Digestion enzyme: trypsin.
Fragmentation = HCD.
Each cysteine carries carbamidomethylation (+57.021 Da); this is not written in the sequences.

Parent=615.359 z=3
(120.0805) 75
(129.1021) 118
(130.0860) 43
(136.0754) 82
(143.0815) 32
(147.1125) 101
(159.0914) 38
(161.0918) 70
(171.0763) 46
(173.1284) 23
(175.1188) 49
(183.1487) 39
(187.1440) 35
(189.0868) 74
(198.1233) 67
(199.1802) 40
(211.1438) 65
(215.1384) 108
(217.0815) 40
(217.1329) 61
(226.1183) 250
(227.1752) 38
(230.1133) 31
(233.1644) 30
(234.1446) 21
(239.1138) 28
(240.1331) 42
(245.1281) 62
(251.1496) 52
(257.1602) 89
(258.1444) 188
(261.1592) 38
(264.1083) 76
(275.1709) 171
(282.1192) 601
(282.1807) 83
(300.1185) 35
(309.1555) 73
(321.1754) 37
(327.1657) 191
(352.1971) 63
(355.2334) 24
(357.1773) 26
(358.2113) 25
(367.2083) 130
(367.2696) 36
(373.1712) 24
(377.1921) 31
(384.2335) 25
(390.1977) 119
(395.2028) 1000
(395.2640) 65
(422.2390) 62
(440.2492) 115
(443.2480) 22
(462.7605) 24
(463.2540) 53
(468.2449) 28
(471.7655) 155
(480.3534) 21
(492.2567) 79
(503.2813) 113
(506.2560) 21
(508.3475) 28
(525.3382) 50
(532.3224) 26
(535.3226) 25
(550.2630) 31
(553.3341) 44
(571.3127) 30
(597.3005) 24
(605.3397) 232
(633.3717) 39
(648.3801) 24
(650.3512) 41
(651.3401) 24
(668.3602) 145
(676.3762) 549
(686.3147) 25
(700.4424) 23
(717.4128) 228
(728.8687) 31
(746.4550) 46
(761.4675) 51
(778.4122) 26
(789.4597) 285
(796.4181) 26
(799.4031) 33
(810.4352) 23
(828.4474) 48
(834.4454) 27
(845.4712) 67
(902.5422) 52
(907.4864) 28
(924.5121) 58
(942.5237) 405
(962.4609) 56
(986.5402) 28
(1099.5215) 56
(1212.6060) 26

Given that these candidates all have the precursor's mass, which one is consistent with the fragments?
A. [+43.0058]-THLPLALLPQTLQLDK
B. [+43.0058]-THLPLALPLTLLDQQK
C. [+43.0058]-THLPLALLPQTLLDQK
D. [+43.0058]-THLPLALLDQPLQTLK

C

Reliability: 99%
Peaks accounted for:
- 129.1021: y1-H2O
- 130.0860: y1-NH3
- 147.1125: y1
- 183.1487: internal LP-CO
- 187.1440: internal TL-CO
- 198.1233: internal PQ-CO
- 199.1802: internal LL-CO
- 211.1438: internal LP
- 215.1384: internal TL
- 226.1183: internal PQ
- 227.1752: internal LL
- 230.1133: internal QT
- 251.1496: internal HL
- 257.1602: y2-H2O
- 258.1444: y2-NH3
- 264.1083: b2-H2O
- 275.1709: y2
- 282.1192: b2
- 282.1807: internal PLA
- 309.1555: internal PQT-H2O
- 327.1657: internal PQT
- 357.1773: internal LDQ
- 367.2083: a3
- 373.1712: y3-NH3
- 377.1921: b3-H2O
- 390.1977: y3
- 395.2028: b3
- 395.2640: internal LPLA
- 440.2492: internal LPQT
- 443.2480: internal TLLD
- 462.7605: y8-H2O++
- 463.2540: y8-NH3++
- 471.7655: y8++
- 492.2567: b4
- 503.2813: y4
- 508.3475: internal PLALL
- 553.3341: internal PQTLL
- 605.3397: b5
- 648.3801: a6
- 668.3602: internal PQTLLD
- 676.3762: b6
- 717.4128: y6
- 761.4675: a7
- 789.4597: b7
- 828.4474: y7-NH3
- 845.4712: y7
- 902.5422: b8
- 924.5121: y8-H2O
- 942.5237: y8